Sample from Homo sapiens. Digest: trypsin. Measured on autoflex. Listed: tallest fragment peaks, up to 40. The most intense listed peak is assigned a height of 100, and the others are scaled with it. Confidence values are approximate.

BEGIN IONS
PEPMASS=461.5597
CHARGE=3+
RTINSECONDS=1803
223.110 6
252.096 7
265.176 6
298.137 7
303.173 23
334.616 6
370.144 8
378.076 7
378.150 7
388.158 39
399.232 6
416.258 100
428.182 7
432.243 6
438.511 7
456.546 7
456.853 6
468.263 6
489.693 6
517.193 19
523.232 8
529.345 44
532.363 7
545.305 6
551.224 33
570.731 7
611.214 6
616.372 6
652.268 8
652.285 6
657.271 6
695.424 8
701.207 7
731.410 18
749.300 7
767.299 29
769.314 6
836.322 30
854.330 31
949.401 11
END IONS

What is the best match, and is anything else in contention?
SYHYTDSLLQR
Estimated probability: 0.99

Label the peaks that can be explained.
223.110 a2, 265.176 y4++, 303.173 y2, 370.144 b3-H2O, 388.158 b3, 399.232 y3-NH3, 416.258 y3, 523.232 a4, 529.345 y4, 551.224 b4, 616.372 y5, 652.268 b5, 731.410 y6, 749.300 b6-H2O, 767.299 b6, 836.322 b7-H2O, 854.330 b7, 949.401 b8-H2O

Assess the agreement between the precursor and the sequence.
m/z calculated: 461.5615. Resulting error: -3.9 ppm.

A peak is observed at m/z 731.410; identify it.
The peak at m/z 731.410 is assigned to y6, which represents the last 6 residues (DSLLQR), charge 1+.

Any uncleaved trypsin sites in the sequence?
None.